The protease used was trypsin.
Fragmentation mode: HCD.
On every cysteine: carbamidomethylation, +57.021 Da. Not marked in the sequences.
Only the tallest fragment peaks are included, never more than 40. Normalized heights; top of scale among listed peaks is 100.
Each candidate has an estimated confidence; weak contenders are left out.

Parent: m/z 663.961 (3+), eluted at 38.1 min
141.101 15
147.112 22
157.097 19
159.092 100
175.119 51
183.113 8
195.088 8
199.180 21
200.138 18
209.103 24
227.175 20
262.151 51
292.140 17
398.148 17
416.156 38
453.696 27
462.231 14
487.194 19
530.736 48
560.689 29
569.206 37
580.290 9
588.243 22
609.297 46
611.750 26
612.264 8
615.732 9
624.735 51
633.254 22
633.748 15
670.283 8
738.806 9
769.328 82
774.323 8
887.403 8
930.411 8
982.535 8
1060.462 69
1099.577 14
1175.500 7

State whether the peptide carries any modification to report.
Yes, carbamylation on the N-terminus.

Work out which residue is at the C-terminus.
Residue: arginine (R).

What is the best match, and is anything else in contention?
1. [Carbamyl]-IWTAHYDPGHCFAESR (firm)

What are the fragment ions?
b1 at 157.097; immonium W at 159.092; y1 at 175.119; internal GH at 195.088; internal AH at 209.103; y2 at 262.151; internal PGH at 292.140; internal HYD at 416.156; y7^2 at 453.696; y4 at 462.231; internal AHYD at 487.194; y9^2 at 530.736; y10^2 at 588.243; y5 at 609.297; y6 at 769.328; b7 at 930.411; y9 at 1060.462; y10 at 1175.500

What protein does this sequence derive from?
Alpha-1,3/1,6-mannosyltransferase ALG2 (ALG2, Q9H553), residues 49 to 64.

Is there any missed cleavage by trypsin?
Zero.

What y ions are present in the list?
y1, y2, y4, y5, y6, y7, y9 and y10.